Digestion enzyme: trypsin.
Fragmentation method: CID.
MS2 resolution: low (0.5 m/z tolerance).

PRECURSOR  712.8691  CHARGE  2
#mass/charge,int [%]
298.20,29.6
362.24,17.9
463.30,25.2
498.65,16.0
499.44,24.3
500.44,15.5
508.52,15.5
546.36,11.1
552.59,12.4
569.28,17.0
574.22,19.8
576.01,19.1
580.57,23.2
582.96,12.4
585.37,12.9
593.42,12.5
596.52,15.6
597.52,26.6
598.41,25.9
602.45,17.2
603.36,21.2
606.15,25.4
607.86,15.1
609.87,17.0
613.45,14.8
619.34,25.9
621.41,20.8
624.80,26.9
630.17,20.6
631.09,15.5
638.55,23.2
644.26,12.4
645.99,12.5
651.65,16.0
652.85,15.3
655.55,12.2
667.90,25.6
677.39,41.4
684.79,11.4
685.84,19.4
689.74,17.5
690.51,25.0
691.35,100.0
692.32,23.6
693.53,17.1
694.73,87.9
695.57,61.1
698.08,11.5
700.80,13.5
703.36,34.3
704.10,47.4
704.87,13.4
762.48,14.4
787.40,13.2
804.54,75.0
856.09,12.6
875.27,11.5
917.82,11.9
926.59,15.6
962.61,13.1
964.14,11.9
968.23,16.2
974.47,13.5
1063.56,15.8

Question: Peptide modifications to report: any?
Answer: Modifications to report: none.

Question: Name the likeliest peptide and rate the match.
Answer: TSMSTLLDLTSQK
Estimated confidence: firm

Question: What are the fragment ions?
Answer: 362.24 y3; 463.30 y4; 603.36 b6-H2O; 621.41 b6; 691.35 y6; 692.32 y6 isotope; 704.10 parent-H2O 2+; 804.54 y7; 962.61 b9; 1063.56 b10

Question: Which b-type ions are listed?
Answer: b6, b9 and b10.

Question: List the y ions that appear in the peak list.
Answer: y3, y4, y6 and y7.

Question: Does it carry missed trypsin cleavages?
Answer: Missed sites: 0.

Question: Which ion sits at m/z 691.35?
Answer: That's y6 at m/z 691.35, in other words the last 6 residues (DLTSQK), charge 1+.